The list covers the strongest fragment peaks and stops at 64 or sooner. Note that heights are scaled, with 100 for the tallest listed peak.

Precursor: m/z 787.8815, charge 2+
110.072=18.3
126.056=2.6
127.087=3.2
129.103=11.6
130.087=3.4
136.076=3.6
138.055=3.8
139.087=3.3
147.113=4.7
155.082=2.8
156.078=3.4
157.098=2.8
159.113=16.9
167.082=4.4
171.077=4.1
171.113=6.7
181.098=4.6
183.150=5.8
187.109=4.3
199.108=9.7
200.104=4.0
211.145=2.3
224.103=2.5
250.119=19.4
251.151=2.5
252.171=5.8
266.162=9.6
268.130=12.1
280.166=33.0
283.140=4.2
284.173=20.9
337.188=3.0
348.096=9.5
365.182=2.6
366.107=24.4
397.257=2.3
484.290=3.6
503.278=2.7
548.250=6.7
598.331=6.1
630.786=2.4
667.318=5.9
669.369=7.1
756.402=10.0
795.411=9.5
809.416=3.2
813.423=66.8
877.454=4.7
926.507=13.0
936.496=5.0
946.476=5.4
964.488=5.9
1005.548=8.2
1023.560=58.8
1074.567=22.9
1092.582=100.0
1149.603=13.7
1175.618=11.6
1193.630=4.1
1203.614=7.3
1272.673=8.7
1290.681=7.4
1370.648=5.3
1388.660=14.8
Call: SVPTS(ph)PLGSANSLHK
Confidence in the match: 0.95
Other candidates: none close
PTMs: phosphorylation on S5
Formula: C64H108N19O25P
Calculated monoisotopic mass: 1573.7501 Da
Mass error: -1.1 ppm
Bonds covered: 11 of 14
Protein: Rho-GAP domain-containing protein (A0A913Y9R1)
Position in protein: 235-249
Species: Exaiptasia diaphana
Order not fixed by the main ion series: S1-V2, P3-S5
Ions assigned: 1092.582: y11-H3PO4+; 813.423: y8+; 1023.560: y10+; 366.107: int PTS(ph); 284.173: y2+; 110.072: imm(H); 159.113: a2+; 1388.660: y13+; 926.507: y9+; 129.103: y1-H2O+; 756.402: y7+; 199.108: int PT; 266.162: y2-H2O+; 795.411: y8-H2O+; 348.096: int PTS(ph)-H2O; 1005.548: y10-H2O+; 1290.681: y13-H3PO4+; 669.369: y6+; 171.113: int LG; 598.331: y5+; 183.150: int PL-CO; 1370.648: y13-H2O+; 147.113: y1+; 181.098: int PT-H2O; 187.109: b2+; 1193.630: b13-H3PO4+; 484.290: y4+; 130.087: y1-NH3+; 503.278: y10-H2O++; 251.151: int LH; 211.145: int PL; 397.257: y3+

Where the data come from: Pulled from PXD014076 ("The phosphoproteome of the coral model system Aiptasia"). Species sampled: Exaiptasia diaphana. Digestion: trypsin. Processing: isotope clusters collapsed and converted to charge 1; other peaks left as measured.